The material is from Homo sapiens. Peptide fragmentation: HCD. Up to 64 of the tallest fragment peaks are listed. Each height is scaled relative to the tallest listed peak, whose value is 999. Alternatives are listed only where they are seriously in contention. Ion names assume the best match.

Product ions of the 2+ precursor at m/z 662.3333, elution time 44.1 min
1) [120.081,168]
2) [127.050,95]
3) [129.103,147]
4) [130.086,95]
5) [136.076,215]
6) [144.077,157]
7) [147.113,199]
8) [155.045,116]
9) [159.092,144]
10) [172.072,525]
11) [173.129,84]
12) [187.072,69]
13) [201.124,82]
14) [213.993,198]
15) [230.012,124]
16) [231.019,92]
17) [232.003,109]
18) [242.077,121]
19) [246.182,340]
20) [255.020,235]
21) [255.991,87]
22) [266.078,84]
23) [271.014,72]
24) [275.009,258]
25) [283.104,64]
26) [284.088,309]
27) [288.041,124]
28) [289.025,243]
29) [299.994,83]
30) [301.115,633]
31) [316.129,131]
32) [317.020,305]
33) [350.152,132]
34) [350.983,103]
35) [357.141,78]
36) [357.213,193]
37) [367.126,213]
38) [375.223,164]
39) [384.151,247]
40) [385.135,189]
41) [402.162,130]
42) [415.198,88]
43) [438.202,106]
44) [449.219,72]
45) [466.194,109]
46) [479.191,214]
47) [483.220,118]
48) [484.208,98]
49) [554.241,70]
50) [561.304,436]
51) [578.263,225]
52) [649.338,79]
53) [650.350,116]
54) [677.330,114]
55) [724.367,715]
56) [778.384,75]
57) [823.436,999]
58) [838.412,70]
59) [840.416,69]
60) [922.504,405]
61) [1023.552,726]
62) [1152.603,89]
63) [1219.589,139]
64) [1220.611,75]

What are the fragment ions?
129.103 -> y1-18, 130.086 -> y1-17, 136.076 -> Y immonium, 144.077 -> a2, 147.113 -> y1, 155.045 -> b2-17, 159.092 -> W immonium, 172.072 -> b2, 173.129 -> int(TV-28), 187.072 -> int(GE), 201.124 -> int(TV), 246.182 -> y2, 283.104 -> b3-18, 284.088 -> b3-17, 301.115 -> b3, 316.129 -> int(WE), 350.152 -> int(YW), 357.213 -> y3-18, 375.223 -> y3, 384.151 -> b4-18, 385.135 -> b4-17, 402.162 -> b4, 415.198 -> int(WEV), 449.219 -> int(VYW), 479.191 -> int(YWE), 483.220 -> b5-18, 484.208 -> b5-17, 561.304 -> y4, 578.263 -> int(VYWE), 724.367 -> y5, 823.436 -> y6, 922.504 -> y7, 1023.552 -> y8, 1152.603 -> y9

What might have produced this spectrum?
NGETVVYWEVK
Confidence: firm, 99%

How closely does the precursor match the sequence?
Since the calculated m/z is 662.3326, the error works out to +1.0 ppm.

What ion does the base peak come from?
m/z 823.436 corresponds to y6, i.e. the last 6 residues (VYWEVK), charge 1+.